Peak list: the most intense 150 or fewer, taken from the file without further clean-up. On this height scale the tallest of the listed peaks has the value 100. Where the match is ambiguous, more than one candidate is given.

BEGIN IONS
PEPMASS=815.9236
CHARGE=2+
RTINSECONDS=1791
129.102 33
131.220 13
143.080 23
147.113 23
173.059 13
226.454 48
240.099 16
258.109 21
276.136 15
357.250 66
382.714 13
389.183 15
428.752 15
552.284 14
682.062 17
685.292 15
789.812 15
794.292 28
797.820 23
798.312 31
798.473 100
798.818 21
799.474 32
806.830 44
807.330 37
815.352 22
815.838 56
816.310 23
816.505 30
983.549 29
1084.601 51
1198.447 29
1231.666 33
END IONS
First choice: AAEQFTGQPGSTVPLK
Chance of being right: 90%
Formula: C72H115N19O24
Termini: one end was not made by the enzyme
Annotation: 147.113 (y1); 357.250 (y3); 798.473 (y8); 983.549 (y10); 1084.601 (y11); 1231.666 (y12); 143.080 (b2); 129.102 (y1-18); 240.099 (int. EQ-18); 258.109 (int. EQ); 276.136 (int. QF); 799.474 (y8 isotope)

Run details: Enzyme: trypsin. Acquired on orbitrap with HCD.